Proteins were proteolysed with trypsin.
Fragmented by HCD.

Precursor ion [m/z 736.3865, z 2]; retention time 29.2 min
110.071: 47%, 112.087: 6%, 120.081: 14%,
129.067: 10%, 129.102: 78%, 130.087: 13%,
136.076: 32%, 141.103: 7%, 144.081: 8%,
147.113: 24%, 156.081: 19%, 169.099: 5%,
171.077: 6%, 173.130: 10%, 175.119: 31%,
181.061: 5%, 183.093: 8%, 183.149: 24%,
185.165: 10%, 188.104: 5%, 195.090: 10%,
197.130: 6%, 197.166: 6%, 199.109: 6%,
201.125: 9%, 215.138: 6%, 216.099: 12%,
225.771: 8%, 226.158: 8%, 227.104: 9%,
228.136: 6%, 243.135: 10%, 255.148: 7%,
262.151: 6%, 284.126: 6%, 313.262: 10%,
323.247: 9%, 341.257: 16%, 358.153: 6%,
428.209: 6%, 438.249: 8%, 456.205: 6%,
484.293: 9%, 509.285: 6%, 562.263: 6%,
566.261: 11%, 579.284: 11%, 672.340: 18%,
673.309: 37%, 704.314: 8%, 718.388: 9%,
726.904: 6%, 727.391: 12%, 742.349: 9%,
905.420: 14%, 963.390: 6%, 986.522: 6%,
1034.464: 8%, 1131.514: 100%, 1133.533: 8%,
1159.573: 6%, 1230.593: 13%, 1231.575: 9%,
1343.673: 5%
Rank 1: KIVPEYYPYGSR (confidence 0.90)
Modified residues: none
Calculated monoisotopic mass: 1470.7507 Da
Precursor error: +5.2 ppm
Share of listed intensity explained: 37%
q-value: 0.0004
Neutral mass: 1470.758 Da
Stretches of unproven order: P8-G10
Peak assignments:
  112.09 immonium R-NH3
  136.08 immonium Y
  175.12 y1
  262.15 y2
  313.26 a3
  323.25 b3-H2O
  341.26 b3
  562.26 y5-NH3
  566.26 y9++
  579.28 y5
  672.34 y11++
  727.39 parent-H2O++
  742.35 y6
  905.42 y7
  1034.46 y8
  1131.51 y9
  1230.59 y10
  1343.67 y11